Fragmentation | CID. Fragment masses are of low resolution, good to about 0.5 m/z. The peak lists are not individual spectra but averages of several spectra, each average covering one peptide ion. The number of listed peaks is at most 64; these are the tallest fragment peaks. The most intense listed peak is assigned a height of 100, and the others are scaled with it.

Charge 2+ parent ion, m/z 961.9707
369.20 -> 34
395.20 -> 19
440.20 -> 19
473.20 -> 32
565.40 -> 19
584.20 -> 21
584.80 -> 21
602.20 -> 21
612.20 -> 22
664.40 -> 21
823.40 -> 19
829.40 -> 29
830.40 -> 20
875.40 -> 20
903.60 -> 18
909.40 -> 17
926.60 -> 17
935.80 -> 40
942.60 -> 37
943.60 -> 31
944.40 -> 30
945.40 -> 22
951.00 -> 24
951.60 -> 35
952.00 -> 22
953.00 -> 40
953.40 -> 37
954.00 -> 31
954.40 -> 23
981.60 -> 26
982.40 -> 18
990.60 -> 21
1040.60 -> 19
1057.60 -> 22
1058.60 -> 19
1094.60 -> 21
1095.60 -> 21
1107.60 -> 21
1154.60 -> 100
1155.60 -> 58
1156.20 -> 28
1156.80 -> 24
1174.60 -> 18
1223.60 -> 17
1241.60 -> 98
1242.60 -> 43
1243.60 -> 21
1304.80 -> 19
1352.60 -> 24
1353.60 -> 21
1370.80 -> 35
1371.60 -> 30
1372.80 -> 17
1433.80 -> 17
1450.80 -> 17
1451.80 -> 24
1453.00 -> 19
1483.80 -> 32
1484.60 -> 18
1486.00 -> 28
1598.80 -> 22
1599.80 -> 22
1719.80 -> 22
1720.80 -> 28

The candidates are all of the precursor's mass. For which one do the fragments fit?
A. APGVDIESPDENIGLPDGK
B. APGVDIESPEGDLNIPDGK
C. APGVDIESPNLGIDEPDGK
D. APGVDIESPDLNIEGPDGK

The answer is D. The b and y ions that match come to 11 for A, 9 for B, 11 for C and 16 for D.

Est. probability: 99%
Peaks accounted for:
440.20 → b5
473.20 → y5
602.20 → y6
664.40 → b7-H2O
829.40 → y8
830.40 → y8 13C
926.60 → y18++
942.60 → y9
953.00 → precursor-H2O++
981.60 → b10
982.40 → b10 13C
1040.60 → y10-NH3
1057.60 → y10
1094.60 → b11
1154.60 → y11
1155.60 → y11 13C
1223.60 → y12-H2O
1241.60 → y12
1242.60 → y12 13C
1304.80 → b13-NH3
1352.60 → y13-H2O
1353.60 → y13-H2O 13C
1370.80 → y13
1433.80 → b14-NH3
1450.80 → b14
1483.80 → y14
1598.80 → y15
1599.80 → y15 13C
1719.80 → b17
1720.80 → b17 13C